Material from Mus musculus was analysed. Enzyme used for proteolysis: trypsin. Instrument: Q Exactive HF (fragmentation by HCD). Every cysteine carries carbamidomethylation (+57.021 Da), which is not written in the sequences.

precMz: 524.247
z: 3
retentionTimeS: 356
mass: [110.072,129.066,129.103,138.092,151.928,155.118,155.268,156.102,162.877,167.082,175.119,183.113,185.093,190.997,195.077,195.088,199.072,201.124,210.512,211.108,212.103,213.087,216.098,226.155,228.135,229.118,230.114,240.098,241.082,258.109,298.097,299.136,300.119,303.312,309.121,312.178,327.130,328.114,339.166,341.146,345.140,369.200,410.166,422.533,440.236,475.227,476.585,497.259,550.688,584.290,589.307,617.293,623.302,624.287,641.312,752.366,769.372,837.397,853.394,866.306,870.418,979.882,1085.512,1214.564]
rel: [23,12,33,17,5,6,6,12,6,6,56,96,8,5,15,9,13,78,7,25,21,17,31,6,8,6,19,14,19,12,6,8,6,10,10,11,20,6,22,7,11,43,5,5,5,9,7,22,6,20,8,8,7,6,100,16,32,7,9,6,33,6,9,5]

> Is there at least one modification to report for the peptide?
No, none to report.

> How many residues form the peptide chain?
It contains 14 residues.

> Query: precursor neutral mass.
Using (m/z − 1.00728) × 3, the mass is 1569.719 Da.

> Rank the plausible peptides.
EVQESQTQGSQGHR
Conf.: secure
Not ruled out: none

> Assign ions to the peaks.
mz,ion
175.119,y1
312.178,y2
369.200,y3
497.259,y4
584.290,y5
641.312,y6
769.372,y7
870.418,y8
1085.512,y10
229.118,b2
623.302,y6-18
624.287,y6-17
853.394,y8-17
211.108,b2-18
339.166,b3-18
201.124,a2
195.088,int GH
212.103,int QT-18
216.098,int SQ
228.135,int VQ
230.114,int QT
240.098,int QE-18
258.109,int QE
327.130,int QES-18
345.140,int QES
110.072,imm(H)

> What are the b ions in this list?
b2.

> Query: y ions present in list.
y1, y2, y3, y4, y5, y6, y7, y8 and y10.

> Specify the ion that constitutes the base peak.
m/z 641.312 is labelled y6, which refers to the last 6 residues (GSQGHR), charge 1+.